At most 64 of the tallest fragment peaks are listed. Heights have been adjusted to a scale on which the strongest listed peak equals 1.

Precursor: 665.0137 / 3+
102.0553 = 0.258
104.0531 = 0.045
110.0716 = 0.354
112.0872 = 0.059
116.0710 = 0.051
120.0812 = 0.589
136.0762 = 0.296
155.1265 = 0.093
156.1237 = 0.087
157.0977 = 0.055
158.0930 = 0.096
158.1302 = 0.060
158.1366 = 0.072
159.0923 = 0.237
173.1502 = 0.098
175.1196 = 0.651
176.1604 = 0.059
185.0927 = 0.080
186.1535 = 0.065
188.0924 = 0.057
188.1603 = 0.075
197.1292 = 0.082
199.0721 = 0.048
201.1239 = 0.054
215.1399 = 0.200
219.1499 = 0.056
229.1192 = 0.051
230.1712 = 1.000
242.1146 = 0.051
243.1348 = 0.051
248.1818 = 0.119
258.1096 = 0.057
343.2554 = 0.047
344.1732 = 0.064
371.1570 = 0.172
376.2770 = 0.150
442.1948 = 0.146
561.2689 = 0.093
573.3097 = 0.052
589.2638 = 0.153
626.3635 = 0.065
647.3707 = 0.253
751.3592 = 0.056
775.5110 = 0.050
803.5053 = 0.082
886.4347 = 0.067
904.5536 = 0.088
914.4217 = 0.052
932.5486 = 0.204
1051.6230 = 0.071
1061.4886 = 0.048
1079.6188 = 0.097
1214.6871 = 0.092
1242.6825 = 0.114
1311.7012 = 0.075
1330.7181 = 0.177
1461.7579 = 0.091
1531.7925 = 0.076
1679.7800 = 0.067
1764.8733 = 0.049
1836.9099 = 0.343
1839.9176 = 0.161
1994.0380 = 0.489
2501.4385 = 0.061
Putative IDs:
1) (+229.16)-SK(+229.16)EEFYSMATWR (very high, 99%)
Chemical formula: C85[13C]8H139N19[15N]2O25S; Calculated monoisotopic mass: 1992.0181 Da; Precursor error: +0.6 ppm; Matched intensity: 49%; Cleavages seen: 6 of 11; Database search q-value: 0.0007; Protein match: Villin-like protein (VILL, O15195); Residues: 834-845; Taxon: Homo sapiens; Order not fixed by the main ion series: S1-E3, S7-A9, T10-W11
Labelled peaks:
102.0553 = 0.258 Imm-E
104.0531 = 0.045 Imm-M
110.0716 = 0.354 n/a
112.0872 = 0.059 Imm-R-NH3
116.0710 = 0.051 n/a
120.0812 = 0.589 Imm-F
136.0762 = 0.296 Imm-Y
155.1265 = 0.093 n/a
156.1237 = 0.087 n/a
157.0977 = 0.055 n/a
158.0930 = 0.096 y(1)-NH3
158.1302 = 0.060 n/a
158.1366 = 0.072 n/a
159.0923 = 0.237 Imm-W
173.1502 = 0.098 n/a
175.1196 = 0.651 y(1)
176.1604 = 0.059 n/a
185.0927 = 0.080 n/a
186.1535 = 0.065 n/a
188.0924 = 0.057 n/a
188.1603 = 0.075 n/a
197.1292 = 0.082 n/a
199.0721 = 0.048 n/a
201.1239 = 0.054 n/a
215.1399 = 0.200 n/a
219.1499 = 0.056 n/a
229.1192 = 0.051 n/a
230.1712 = 1.000 tag ion
242.1146 = 0.051 n/a
243.1348 = 0.051 n/a
248.1818 = 0.119 n/a
258.1096 = 0.057 n/a
343.2554 = 0.047 n/a
344.1732 = 0.064 y(2)-NH3
371.1570 = 0.172 n/a
376.2770 = 0.150 n/a
442.1948 = 0.146 n/a
561.2689 = 0.093 n/a
573.3097 = 0.052 n/a
589.2638 = 0.153 n/a
626.3635 = 0.065 n/a
647.3707 = 0.253 n/a
751.3592 = 0.056 y(6)
775.5110 = 0.050 a(3)
803.5053 = 0.082 b(3)
886.4347 = 0.067 n/a
904.5536 = 0.088 a(4)
914.4217 = 0.052 y(7)
932.5486 = 0.204 b(4)
1051.6230 = 0.071 a(5)
1061.4886 = 0.048 y(8)
1079.6188 = 0.097 b(5)
1214.6871 = 0.092 a(6)
1242.6825 = 0.114 b(6)
1311.7012 = 0.075 b(7)-H2O
1330.7181 = 0.177 n/a
1461.7579 = 0.091 n/a
1531.7925 = 0.076 b(9)
1679.7800 = 0.067 n/a
1764.8733 = 0.049 n/a
1836.9099 = 0.343 n/a
1839.9176 = 0.161 n/a
1994.0380 = 0.489 n/a
2501.4385 = 0.061 n/a

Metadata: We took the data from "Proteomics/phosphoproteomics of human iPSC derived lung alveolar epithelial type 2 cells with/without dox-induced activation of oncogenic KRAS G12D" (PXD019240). The biological material was derived from Homo sapiens. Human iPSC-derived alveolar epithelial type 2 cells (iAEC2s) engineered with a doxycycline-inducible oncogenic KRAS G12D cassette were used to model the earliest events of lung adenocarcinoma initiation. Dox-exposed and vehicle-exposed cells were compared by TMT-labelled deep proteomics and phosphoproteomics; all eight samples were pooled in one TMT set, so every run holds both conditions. Conditions of this sample: strain: iPSC line with NKX2-1 GFP and SFTPC tdTomato reporters; material: iPSC-derived alveolar epithelial type 2 cells; genotype: doxycycline-inducible KRAS G12D in AAVS1; extract: whole proteome; tmt mix: doxycycline vs vehicle. Digested with trypsin. Instrument of acquisition: Q Exactive HF-X. Multiply charged fragments may be listed at their singly charged m/z, since the data were charge-deconvoluted.